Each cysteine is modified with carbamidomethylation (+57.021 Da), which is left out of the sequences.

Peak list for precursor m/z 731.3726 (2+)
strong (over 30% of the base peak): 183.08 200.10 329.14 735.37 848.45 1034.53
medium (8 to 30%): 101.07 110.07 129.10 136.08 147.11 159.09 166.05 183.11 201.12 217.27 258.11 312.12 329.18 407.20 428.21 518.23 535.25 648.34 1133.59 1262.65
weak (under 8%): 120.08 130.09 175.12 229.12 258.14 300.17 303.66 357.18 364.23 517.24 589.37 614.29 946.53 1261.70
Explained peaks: 147.11: y1, 407.20: y3, 535.25: y4, 648.34: y5, 735.37: y6, 848.45: y7, 1034.53: y8, 1133.59: y9, 1262.65: y10, 200.10: b2, 329.14: b3, 428.21: b4, 614.29: b5, 129.10: y1-H2O, 130.09: y1-NH3, 258.14: y2-H2O, 517.24: y4-H2O, 518.23: y4-NH3, 183.08: b2-NH3, 312.12: b3-NH3, 183.11: LS-H2O internal, 201.12: LS internal, 229.12: EV internal, 258.11: QE internal, 300.17: WL internal, 329.18: SLQ internal, 357.18: QEV internal, 101.07: immonium Q, 159.09: immonium W
Interpretation: AQEVWLSLQMEK - high, 99%
Chemical formula: C65H104N16O20S
Calculated monoisotopic mass: 1460.7334 Da
Matched intensity: 86%
Bond coverage: 9 of 11
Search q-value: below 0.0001
Source protein: Penicillin-binding protein PBP1A (pbp1a, A0AAX1K0V0)
Taxon: Streptococcus mutans
Observed mass: 1460.731 Da
Order not shown by the fragments: A1-Q2, M10-E11

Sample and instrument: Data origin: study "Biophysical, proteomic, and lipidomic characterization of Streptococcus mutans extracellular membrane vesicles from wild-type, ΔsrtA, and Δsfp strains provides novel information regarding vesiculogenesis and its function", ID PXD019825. Sample from Streptococcus mutans serotype C. The sample: material: cytoplasmic membrane; medium: Terleckyj defined medium; genotype: wild type. The protease here was trypsin. Instrument | Q Exactive HF.